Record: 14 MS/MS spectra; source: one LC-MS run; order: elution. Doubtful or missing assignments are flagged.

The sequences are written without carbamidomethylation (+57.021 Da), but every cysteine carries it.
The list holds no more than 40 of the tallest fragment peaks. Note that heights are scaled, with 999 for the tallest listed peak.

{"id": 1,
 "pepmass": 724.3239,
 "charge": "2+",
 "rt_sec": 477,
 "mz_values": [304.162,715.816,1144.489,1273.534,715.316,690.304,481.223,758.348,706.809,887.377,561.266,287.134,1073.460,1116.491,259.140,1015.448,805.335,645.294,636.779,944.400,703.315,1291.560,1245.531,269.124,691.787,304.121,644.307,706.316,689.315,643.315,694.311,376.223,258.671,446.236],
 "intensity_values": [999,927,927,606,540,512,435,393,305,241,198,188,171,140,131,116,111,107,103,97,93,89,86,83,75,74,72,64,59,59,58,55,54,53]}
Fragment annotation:
  304.162 y(2)
  715.816 p-NH3 2+
  1144.489 b(11)
  1273.534 b(12)
  715.316 p-H2O 2+
  690.304 y(5)
  481.223 y(7) 2+
  758.348 b(8)
  887.377 b(9)
  561.266 y(4)
  287.134 b(4)
  1073.460 y(8)-NH3
  1116.491 a(11)
  259.140 a(4)
  1015.448 b(10)
  805.335 y(6)
  645.294 y(11) 2+
  636.779 y(11)-NH3 2+
  944.400 y(7)-NH3
  1245.531 a(12)
  269.124 b(4)-H2O
  643.315 b(7)
Hits:
1. ASGAAERDEQEER - 0.99
Mods: none
Cleavages seen: 9 of 12
Source protein: Small ribosomal subunit protein uS2 (rpsB, Q1D1H9)
Measured neutral mass: 1446.633 Da

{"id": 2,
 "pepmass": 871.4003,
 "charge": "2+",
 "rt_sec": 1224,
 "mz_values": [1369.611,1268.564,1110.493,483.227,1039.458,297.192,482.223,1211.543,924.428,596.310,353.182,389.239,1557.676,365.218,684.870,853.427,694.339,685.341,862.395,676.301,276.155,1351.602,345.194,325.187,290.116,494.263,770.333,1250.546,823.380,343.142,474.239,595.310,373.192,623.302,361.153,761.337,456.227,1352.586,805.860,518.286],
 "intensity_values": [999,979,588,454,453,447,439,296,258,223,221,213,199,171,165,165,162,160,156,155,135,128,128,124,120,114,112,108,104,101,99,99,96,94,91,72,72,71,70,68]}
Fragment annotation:
  1369.611 y(13)
  1268.564 y(12)
  1110.493 y(10)
  1039.458 y(9)
  1211.543 y(11)
  924.428 y(8)
  1557.676 y(15)
  365.218 y(3)
  694.339 y(6)
  685.341 b(8)-H2O
  862.395 p-H2O 2+
  676.301 y(13)-H2O 2+
  1351.602 y(13)-H2O
  345.194 a(4)
  290.116 int GMT
  494.263 y(4)
  770.333 y(15)-H2O 2+
  1250.546 y(12)-H2O
  823.380 y(7)
  474.239 b(5)
  373.192 b(4)
  623.302 y(5)
  361.153 int AGMT
  456.227 b(5)-H2O
  1352.586 y(13)-NH3
  805.860 y(16)-H2O 2+
Hits:
1. LAGMTGTADTEAEEFAK - 0.99
Mods: none
Cleavages seen: 12 of 16
Source protein: Protein translocase subunit SecA (secA, Q1D1H8)
Measured neutral mass: 1740.786 Da

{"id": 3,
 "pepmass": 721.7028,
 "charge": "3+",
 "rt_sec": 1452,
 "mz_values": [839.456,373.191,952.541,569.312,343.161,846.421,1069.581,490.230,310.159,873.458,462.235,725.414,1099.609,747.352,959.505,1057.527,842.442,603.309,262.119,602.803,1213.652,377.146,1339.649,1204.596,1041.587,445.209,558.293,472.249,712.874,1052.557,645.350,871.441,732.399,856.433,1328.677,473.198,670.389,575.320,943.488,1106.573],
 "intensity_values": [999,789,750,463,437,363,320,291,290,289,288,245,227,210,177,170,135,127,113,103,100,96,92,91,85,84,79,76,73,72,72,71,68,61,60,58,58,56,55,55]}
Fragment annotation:
  846.421 y(7)
  747.352 y(6)
  959.505 y(8)
  1057.527 b(10)
  842.442 b(8)
  603.309 b(11) 2+ M+1
  602.803 b(11) 2+
  1204.596 b(11)
  472.249 b(9) 2+
  670.389 b(6)
  943.488 b(9)
  1106.573 y(9)
Hits:
1. VRVTDVGDTNFLVDEQVEK - 0.90
Mods: none
Cleavages seen: 7 of 18
Source protein: DNA-directed RNA polymerase subunit beta' (rpoC, Q1D7U2)
Measured neutral mass: 2162.087 Da

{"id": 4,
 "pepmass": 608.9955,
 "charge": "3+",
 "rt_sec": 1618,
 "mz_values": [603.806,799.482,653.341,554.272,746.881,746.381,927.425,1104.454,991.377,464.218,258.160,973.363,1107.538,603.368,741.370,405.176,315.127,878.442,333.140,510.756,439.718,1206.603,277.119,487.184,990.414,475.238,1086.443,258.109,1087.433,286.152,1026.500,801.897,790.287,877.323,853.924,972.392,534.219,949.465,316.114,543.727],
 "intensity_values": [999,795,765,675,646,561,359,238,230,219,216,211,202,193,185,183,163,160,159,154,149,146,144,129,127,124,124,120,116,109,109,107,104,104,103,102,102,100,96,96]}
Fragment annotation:
  799.482 y(7)
  927.425 b(10)
  464.218 b(10) 2+
  258.160 a(2)
  603.368 y(5)
  286.152 b(2)
  1026.500 b(11)
Hits:
1. ERLDAGGGNGVPVPFALR - 0.60
2. other - 0.40
Measured neutral mass: 1823.965 Da

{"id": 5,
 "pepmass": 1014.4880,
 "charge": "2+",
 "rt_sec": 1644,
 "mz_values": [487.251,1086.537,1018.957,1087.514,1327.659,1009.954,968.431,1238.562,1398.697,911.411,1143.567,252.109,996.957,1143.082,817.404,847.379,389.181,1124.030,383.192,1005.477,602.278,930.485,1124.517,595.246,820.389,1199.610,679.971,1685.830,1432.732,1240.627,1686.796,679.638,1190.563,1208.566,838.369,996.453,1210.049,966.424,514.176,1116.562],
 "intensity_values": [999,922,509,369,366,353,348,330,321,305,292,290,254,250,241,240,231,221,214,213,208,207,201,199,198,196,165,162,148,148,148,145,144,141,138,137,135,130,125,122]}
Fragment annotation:
  1327.659 y(13)
  1398.697 y(14)
  1005.477 p-H2O 2+
  1240.627 y(12)
  514.176 b(5)-NH3
Hits:
1. QTDADVASFDAGYGSALLAR - 0.60
2. other - 0.40
Measured neutral mass: 2026.961 Da

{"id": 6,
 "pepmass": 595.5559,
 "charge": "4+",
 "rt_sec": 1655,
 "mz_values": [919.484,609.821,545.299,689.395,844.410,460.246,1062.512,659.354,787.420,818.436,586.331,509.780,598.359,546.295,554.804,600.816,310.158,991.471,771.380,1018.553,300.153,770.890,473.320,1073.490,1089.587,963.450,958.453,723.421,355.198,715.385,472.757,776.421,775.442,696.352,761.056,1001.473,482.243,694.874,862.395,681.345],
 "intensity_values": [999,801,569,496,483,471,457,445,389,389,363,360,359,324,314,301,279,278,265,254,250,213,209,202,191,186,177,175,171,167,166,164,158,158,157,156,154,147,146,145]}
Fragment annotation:
  919.484 y(8)
  609.821 y(11) 2+
  545.299 y(10) 2+
  689.395 y(6)
  844.410 b(8)
  460.246 y(8) 2+
  1062.512 b(10)
  659.354 y(12) 2+
  818.436 y(7)
  509.780 y(9) 2+
  600.816 y(11)-H2O 2+
  991.471 b(9)
  1018.553 y(9)
  300.153 int AVE
  473.320 y(4)
  1089.587 y(10)
  694.874 y(13) 2+
Hits:
1. VTDAKDVDFAVEAVTESEGLKR - 0.90
Mods: none
Cleavages seen: 10 of 21
Source protein: 3-hydroxybutyryl-CoA dehydrogenase (HNV28_00920, A0A4Y6CAJ2)
Measured neutral mass: 2378.194 Da

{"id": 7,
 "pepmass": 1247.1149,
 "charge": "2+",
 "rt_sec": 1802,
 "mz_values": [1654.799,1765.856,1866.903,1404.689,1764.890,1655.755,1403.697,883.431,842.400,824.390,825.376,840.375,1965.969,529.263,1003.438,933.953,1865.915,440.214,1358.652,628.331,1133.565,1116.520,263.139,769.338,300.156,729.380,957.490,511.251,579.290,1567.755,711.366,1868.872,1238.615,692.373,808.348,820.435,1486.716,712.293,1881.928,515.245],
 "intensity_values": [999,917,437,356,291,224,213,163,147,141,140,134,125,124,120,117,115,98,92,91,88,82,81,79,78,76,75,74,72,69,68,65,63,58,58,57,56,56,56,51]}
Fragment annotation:
  1404.689 y(11) M+1
  1403.697 y(11)
  529.263 b(6)
  1865.915 y(15)
  440.214 b(5)-H2O
  628.331 b(7)
  300.156 b(3)
  729.380 b(8)
  957.490 y(8)
  511.251 b(6)-H2O
  579.290 y(5)
  711.366 b(8)-H2O
  1238.615 p-NH3 2+
  692.373 y(6)
  820.435 y(7)
Hits:
1. LDAASAVTPTYPYWHQLGFAER - 0.90
Mods: none
Cleavages seen: 9 of 21
Source protein: Aldo/keto reductase (BHS09_35360, A0AAE6KWJ7)
Measured neutral mass: 2492.215 Da

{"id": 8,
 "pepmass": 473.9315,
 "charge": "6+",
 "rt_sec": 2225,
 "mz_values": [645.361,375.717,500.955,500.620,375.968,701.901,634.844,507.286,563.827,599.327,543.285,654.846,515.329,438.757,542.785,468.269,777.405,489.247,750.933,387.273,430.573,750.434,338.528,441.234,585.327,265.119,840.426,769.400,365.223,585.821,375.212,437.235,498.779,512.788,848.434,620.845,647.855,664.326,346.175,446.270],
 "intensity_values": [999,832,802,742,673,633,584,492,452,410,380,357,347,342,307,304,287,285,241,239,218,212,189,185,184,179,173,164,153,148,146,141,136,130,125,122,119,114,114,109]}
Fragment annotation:
  645.361 y(10) 2+
  500.955 y(12) 3+ M+1
  500.620 y(12) 3+
  701.901 y(11) 2+
  634.844 b(12) 2+
  507.286 y(8) 2+
  563.827 y(9) 2+
  599.327 b(11) 2+
  543.285 b(10) 2+ M+1
  438.757 y(7) 2+
  542.785 b(10) 2+
  468.269 y(11) 3+
  750.933 y(12) 2+ M+1
  430.573 y(10) 3+
  750.434 y(12) 2+
  338.528 y(8) 3+
  265.119 b(2)
  365.223 y(6) 2+
  498.779 y(8)-NH3 2+
  848.434 b(16)-NH3 2+
  346.175 b(3)-H2O
Hits:
1. YTVKPGPHFGLAAPLYLHFTSPIRR - 0.90
Mods: none
Cleavages seen: 11 of 24
Measured neutral mass: 2837.545 Da
Likely co-fragmented peptide: GPMLHGALMQLVR, 3+, precursor 474.93. Ions: y(3) 387.273, y(4) 515.329, b(7) 664.326, b(8) 777.405

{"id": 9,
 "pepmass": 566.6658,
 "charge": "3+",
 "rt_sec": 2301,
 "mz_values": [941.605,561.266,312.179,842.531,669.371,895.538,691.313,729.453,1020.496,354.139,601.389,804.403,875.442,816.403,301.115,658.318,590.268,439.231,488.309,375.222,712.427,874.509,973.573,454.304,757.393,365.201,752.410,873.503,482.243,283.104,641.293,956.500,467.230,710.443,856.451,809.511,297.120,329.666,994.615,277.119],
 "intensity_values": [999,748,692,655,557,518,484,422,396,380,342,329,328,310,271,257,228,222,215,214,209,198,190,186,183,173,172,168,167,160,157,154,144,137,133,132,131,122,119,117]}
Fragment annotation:
  941.605 y(8)
  561.266 b(5)
  842.531 y(7)
  729.453 y(6)
  601.389 y(5)
  658.318 b(6)
  488.309 y(4)
  375.222 y(3)
  712.427 y(6)-NH3
  454.304 int VIQL
  757.393 b(7)
  641.293 b(6)-NH3
  856.451 b(8)
Hits:
1. VFEANPVVIQLLVEK - 0.99
Mods: none
Cleavages seen: 8 of 14
Source protein: Isoleucine--tRNA ligase (ileS, A0AAE6FV03)
Measured neutral mass: 1696.976 Da
Likely co-fragmented peptide: DGQVVIRPIMYIALTYDHR, 4+, precursor 565.80. Ions: b(3) 301.115, y(2) 312.179, y(4) 590.268, y(5) 691.313, y(6) 804.403

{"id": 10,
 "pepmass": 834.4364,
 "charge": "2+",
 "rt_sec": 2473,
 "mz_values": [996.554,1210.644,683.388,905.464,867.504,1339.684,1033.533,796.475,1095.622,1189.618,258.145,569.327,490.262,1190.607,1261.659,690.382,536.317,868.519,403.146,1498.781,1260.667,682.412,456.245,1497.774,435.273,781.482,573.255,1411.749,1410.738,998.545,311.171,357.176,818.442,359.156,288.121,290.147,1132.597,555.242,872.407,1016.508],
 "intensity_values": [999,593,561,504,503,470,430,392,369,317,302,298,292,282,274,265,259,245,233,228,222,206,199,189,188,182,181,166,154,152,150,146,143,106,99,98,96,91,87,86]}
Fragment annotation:
  996.554 y(8)
  1210.644 y(10)
  683.388 y(5)
  867.504 y(7)
  1339.684 y(11)
  796.475 y(6)
  1095.622 y(9)
  258.145 b(3)
  490.262 y(8)-NH3 2+
  536.317 y(4)
  403.146 int SAED
  1498.781 y(13) M+1
  1497.774 y(13)
  435.273 y(3)
  573.255 b(6)
  1411.749 y(12) M+1
  1410.738 y(12)
  311.171 b(4)-H2O
  359.156 int ASAE
  288.121 int SAE
  555.242 b(6)-H2O
  872.407 b(9)
Hits:
1. VASAEDVEAIFTFLR - 0.99
Mods: none
Cleavages seen: 11 of 14
Measured neutral mass: 1666.858 Da
Likely co-fragmented peptide: VLDGAILVLCSVAGVQSQSITVDR, 3+, precursor 834.11. Ions: y(2) 290.147, b(5) 456.245, b(6) 569.327, b(7) 682.412, y(6) 690.382, b(8) 781.482, y(7) 818.442, y(8) 905.464, y(9) 1033.533, y(10) 1132.597, y(11) 1189.618

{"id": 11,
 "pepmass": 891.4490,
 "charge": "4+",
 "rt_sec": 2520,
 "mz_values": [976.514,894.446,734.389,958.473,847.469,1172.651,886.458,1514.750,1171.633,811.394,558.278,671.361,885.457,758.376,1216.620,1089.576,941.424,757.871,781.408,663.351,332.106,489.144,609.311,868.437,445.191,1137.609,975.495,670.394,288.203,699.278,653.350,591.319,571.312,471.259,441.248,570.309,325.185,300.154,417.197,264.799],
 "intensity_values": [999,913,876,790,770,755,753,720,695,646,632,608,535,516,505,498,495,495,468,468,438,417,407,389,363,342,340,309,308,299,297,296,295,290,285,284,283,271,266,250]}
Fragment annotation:
  958.473 y(8)
  1514.750 y(13)
  811.394 y(7)
  758.376 y(13) 2+ M+1
  1216.620 b(12)
  941.424 y(8)-NH3
  757.871 y(13) 2+
  781.408 b(15)-H2O 2+
  975.495 b(19) 2+
  288.203 y(2)
  591.319 y(5)
  471.259 b(9)-H2O 2+
  300.154 int VAE
  417.197 int STDL
Hits:
1. RGTILSTETAEGYVTAVAEVPLNTMFGYSTDLR - 0.60
2. other - 0.40
Measured neutral mass: 3561.767 Da

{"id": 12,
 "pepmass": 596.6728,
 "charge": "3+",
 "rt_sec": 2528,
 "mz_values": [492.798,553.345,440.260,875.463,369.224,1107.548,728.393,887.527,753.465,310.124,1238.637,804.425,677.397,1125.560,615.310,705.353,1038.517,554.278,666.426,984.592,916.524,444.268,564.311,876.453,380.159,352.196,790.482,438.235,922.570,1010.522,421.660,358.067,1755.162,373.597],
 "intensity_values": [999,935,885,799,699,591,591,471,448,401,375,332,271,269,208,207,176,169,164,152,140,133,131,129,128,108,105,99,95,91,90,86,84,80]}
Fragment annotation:
  492.798 y(8) 2+
  887.527 y(7)
  804.425 b(8)
  677.397 y(5)
  705.353 b(7)
  984.592 y(8)
  444.268 y(7) 2+
  564.311 y(4)
  790.482 y(6)
Hits:
1. SFGKDVAVPPILEFLR - 0.90
Mods: none
Cleavages seen: 6 of 15
Measured neutral mass: 1786.997 Da
Likely co-fragmented peptide: RTVEELFYSLLAPPR, 3+, precursor 597.66. Ions: y(3) 369.224, y(4) 440.260, y(5) 553.345, b(5) 615.310, y(6) 666.426, b(6) 728.393, y(7) 753.465, b(7) 875.463, y(8) 916.524, b(8) 1038.517, b(9) 1125.560, b(10) 1238.637

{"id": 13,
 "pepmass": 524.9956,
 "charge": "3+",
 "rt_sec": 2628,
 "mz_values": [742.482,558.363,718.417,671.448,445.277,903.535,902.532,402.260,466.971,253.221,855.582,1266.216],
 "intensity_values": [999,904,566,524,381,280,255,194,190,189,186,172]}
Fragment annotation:
  742.482 y(7)
  558.363 y(5)
  718.417 b(6)
  671.448 y(6)
  445.277 y(4)
  903.535 b(8) M+1
  902.532 b(8)
  855.582 y(8)
Hits:
1. IYVKDVLALLQAVK - 0.90
Mods: none
Cleavages seen: 5 of 13
Source protein: Phosphoribosylformylglycinamidine cyclo-ligase (purM, Q1D8V5)
Measured neutral mass: 1571.965 Da

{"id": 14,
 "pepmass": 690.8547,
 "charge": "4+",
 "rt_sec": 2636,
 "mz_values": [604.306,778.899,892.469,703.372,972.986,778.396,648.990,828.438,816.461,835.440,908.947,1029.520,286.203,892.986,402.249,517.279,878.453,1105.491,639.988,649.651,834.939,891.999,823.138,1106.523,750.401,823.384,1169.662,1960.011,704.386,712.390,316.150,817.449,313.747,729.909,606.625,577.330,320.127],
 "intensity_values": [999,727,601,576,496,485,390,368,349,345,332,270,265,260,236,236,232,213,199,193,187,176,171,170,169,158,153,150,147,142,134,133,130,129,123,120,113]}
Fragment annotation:
  604.306 y(5)
  703.372 y(6)
  972.986 b(17) 2+
  648.990 b(17) 3+
  828.438 y(15) 2+
  816.461 y(7)
  908.947 b(16) 2+
  1029.520 b(18) 2+
  402.249 y(3)
  517.279 y(4)
  1105.491 b(9)
  316.150 b(3)
  577.330 y(10)-NH3 2+
Hits:
1. SLDWHLTHDPGHHGILQLVSDLNR - 0.90
Mods: none
Cleavages seen: 8 of 23
Source protein: 1,4-alpha-glucan branching enzyme GlgB (glgB, Q1D654)
Measured neutral mass: 2759.390 Da

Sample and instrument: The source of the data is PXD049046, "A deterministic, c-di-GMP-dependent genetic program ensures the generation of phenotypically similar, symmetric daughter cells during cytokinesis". The sample was sourced from Myxococcus xanthus. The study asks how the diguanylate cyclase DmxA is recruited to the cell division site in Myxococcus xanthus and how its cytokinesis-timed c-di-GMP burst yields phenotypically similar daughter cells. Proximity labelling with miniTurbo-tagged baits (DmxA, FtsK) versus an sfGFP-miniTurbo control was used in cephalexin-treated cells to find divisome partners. Conditions of this sample: material: cells; treatment: biotin 100 µM and cephalexin 35 µg/ml; time: 4 h; medium: 1% CTT liquid medium; extract: streptavidin enrichment of biotinylated proteins, on-bead tryptic digest. Protease: trypsin. Acquisition: HCD on Orbitrap Exploris 480.